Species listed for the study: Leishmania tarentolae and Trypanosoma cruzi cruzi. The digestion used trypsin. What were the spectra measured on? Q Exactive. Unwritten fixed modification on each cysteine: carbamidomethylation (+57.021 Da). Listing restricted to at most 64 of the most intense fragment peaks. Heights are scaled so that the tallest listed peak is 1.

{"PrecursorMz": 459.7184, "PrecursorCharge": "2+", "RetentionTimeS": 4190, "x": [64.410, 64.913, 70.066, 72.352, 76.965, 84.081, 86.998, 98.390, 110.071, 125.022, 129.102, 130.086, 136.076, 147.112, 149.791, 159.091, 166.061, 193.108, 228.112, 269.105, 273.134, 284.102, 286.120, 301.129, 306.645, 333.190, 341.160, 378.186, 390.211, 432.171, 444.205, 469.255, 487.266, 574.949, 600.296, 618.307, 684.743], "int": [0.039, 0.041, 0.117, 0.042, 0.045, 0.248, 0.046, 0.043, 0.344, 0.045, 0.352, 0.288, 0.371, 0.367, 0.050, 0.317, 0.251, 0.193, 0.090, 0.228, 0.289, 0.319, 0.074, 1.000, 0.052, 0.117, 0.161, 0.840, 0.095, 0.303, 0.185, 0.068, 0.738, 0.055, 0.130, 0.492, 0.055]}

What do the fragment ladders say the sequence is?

Since the precursor at m/z 459.7184 has charge 2+, its neutral mass is 917.422 Da.

The y series goes from the C-terminus, and its starting value is water plus a proton (19.018):
y1 147.112: +128.094 = K
y2 333.190: +186.078 = W
y3 390.211: +57.021 = G
y4 487.266: +97.055 = P
y5 618.307: +131.041 = M
From the last y ion to the intact peptide (MH+): 300.12 = a gap that may be H + Y, or N + W (this step gives no order)

b ions, from the N-terminus, starting at a proton (1.007):
b2 301.129: +300.122 = a gap that may be H + Y, or N + W (this step gives no order)
b3 432.171: +131.042 = M

So far the sequence reads <300.122>MPGWK, with masses in place of the unread parts.

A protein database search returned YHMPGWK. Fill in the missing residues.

YH accounts for the 300.122 gap (calc. 300.122).
Its calculated mass is 917.422 Da, and the precursor gives 917.422.

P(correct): 0.99
Marked peaks: 70.066 P immonium, 84.081 K-17 immonium, 110.071 H immonium, 129.102 y1-18, 130.086 y1-17, 136.076 Y immonium, 147.112 y1, 159.091 W immonium, 269.105 HM internal, 273.134 a2, 286.120 MPG internal, 301.129 b2, 333.190 y2, 341.160 PGW internal, 378.186 y6(2+), 390.211 y3, 432.171 b3, 469.255 y4-18, 487.266 y4, 618.307 y5